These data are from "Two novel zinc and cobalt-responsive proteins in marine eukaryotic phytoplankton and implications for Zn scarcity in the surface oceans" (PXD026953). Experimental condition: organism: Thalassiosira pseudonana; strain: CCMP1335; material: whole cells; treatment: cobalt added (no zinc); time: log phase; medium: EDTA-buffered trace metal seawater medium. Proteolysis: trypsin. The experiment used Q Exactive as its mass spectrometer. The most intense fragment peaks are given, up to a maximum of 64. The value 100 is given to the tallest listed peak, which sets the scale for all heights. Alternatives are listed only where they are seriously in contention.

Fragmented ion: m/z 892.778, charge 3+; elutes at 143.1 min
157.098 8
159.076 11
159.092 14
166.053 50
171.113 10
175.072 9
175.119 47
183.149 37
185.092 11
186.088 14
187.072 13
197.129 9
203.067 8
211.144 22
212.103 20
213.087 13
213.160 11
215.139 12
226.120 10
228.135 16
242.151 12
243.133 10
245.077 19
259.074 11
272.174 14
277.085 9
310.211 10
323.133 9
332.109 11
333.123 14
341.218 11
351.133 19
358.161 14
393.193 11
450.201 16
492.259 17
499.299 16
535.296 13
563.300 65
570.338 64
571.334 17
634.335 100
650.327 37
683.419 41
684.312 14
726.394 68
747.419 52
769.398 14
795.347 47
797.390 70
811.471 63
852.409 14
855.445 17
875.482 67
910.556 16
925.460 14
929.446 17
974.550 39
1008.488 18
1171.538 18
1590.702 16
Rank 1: IGNHIDFPNYSSDELVQIAAVM[Oxidation]AR
Reliability: firm, 99%
Not ruled out: nothing close
Elemental formula: C117H182N32O38S
Calculated monoisotopic mass: 2675.3014 Da
Explained intensity: 61%
Backbone bonds with an ion: 15 of 23
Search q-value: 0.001
From protein: AAA+ ATPase domain-containing protein (THAPSDRAFT_270323, B8C163)
Location: 295-318
Observed mass: 2675.312 Da
Peak labels: 634.335 is y(6); 797.390 is b(7); 875.482 is y(8); 563.300 is y(5); 570.338 is y(6)-CH4SO; 747.419 is y(7); 175.119 is y(1); 795.347 is b(14)++; 683.419 is y(7)-CH4SO; 974.550 is y(9); 650.327 is b(6); 212.103 is PN internal; 245.077 is DE internal; 1008.488 is b(9); 1171.538 is b(10); 492.259 is y(4); 499.299 is y(5)-CH4SO; 228.135 is VQ internal; 358.161 is DEL internal; 769.398 is a(7); 535.296 is b(5); 215.139 is EL-CO internal; 242.151 is QI internal; 332.109 is SDE internal; 213.160 is LV internal; 393.193 is y(3); 341.218 is LVQ internal; 243.133 is EL internal; 171.113 is b(2); 175.072 is SS internal; 203.067 is SD internal